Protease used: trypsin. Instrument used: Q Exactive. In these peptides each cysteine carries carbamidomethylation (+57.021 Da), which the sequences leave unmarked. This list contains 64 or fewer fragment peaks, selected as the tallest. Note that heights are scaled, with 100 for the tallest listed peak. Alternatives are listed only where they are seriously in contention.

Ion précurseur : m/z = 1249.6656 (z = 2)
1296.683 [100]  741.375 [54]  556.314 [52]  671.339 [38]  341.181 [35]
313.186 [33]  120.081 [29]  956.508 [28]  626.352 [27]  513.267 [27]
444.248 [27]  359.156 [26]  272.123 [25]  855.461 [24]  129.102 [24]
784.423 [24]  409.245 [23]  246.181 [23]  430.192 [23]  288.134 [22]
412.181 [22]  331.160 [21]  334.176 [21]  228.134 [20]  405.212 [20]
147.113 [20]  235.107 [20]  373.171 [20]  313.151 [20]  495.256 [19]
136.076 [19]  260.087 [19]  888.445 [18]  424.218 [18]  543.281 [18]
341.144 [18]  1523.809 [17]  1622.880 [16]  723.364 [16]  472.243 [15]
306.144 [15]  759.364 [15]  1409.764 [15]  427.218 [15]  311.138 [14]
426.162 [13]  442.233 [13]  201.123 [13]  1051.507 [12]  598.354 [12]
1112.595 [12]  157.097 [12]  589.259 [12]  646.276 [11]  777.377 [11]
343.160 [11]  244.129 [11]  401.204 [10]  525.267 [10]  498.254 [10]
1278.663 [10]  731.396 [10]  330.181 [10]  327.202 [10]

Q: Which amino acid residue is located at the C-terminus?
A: Residue: lysine (K).

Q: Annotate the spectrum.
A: y1 (147.113), y2 (246.181), y3 (409.245), y4 (556.314), y5 (671.339), y6 (784.423), y7 (855.461), y8 (956.508), y10 (1112.595), y12 (1296.683), y13 (1409.764), y14 (1523.809), y15 (1622.880), b2 (201.123), b4 (373.171), b5 (472.243), b6 (543.281), b8 (777.377), y1-H2O (129.102), y12-H2O (1278.663), b6-H2O (525.267), b8-H2O (759.364), a5 (444.248), GV internal (157.097), NL internal (228.134), SF internal (235.107), SGV internal (244.129), SDG internal (260.087), DGV internal (272.123), ASF-H2O internal (288.134), ASF internal (306.144), FY internal (311.138), VVN internal (313.186), VNL internal (327.202), SFV internal (334.176), PSGV internal (341.181), DGVA internal (343.160), SDGV internal (359.156), TALD internal (401.204), VASF internal (405.212), DFY internal (426.162), PSGVT internal (442.233), PSGVTA internal (513.267), imm F (120.081), imm Y (136.076)

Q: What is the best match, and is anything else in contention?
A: LSDGVASFVVNLPSGVTALDFYVK - very strong, 99%

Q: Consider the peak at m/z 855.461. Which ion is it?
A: The ion at m/z 855.461 is y7, corresponding to the last 7 residues (ALDFYVK), charge 1+.